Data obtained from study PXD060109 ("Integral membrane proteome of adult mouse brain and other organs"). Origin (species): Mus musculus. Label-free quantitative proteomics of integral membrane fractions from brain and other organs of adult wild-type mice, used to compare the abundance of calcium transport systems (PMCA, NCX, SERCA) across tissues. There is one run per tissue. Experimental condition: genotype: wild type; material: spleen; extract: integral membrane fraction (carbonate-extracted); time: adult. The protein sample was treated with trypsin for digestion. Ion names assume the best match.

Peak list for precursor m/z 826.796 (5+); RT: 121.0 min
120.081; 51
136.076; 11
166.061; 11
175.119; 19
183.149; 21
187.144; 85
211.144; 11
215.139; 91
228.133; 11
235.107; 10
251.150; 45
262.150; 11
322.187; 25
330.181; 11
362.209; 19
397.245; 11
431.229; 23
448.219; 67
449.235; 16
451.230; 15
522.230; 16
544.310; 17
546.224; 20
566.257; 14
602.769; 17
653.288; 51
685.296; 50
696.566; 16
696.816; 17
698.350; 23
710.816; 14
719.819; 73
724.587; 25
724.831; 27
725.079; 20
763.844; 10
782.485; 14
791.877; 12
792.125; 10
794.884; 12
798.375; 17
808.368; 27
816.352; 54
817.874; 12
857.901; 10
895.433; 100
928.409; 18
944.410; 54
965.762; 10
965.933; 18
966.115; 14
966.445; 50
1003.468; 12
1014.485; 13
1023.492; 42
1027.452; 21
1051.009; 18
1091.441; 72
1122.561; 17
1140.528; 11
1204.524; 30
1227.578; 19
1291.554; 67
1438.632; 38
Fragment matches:
mz,ion
895.433,y7
448.219,y7²⁺
120.081,imm F
685.296,y5
251.150,b2
1023.492,y9
808.368,b15²⁺
175.119,y1
1051.009,y19²⁺
965.933,b18²⁺
798.375,y6
1122.561,y10
522.230,y4
1003.468,b28³⁺
136.076,imm Y
228.133,internal VGA
262.150,y2
763.844,b14-H2O²⁺
857.901,b16²⁺
Likeliest peptide: LHGEQMASYFGHSVAVTDVN(deam)GDGRHDLLVGAPLYMESR - leaning, 75%
Neutral mass: 4128.944 Da